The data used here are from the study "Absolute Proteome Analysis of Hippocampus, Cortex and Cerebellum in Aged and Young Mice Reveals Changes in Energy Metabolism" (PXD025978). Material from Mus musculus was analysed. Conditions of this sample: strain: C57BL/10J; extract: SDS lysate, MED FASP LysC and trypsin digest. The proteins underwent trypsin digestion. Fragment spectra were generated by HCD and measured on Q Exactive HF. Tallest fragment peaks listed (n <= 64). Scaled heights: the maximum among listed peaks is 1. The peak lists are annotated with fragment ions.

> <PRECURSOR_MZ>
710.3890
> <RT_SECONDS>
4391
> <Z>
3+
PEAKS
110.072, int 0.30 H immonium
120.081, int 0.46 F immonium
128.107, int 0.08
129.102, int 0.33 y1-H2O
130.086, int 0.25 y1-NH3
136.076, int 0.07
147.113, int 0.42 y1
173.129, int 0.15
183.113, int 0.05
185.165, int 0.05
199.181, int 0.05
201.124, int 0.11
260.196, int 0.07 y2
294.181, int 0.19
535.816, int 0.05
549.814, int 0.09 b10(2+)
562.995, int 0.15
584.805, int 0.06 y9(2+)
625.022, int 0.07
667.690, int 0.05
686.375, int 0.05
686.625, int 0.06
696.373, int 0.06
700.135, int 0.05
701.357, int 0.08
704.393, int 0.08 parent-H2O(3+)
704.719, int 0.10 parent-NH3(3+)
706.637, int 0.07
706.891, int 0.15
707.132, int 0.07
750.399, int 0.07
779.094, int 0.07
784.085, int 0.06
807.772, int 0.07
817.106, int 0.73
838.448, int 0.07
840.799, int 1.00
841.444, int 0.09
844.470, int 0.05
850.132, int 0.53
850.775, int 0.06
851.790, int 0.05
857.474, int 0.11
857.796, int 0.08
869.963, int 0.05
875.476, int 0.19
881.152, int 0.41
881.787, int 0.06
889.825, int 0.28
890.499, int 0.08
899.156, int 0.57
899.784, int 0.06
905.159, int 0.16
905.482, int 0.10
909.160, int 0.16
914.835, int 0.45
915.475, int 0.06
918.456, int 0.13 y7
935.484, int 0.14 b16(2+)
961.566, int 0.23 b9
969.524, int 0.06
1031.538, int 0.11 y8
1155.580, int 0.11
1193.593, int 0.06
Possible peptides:
1) VFFRAGVLAHLEEERDLK - 90%
Modifications: none; Chemical formula: C97H153N27O27; Calculated mass: 2128.1429 Da; Matched intensity: 27%; Bonds covered: 5 of 17; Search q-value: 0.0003; Protein match: Myosin-9 (Myh9, Q8VDD5); Measured neutral mass: 2128.145 Da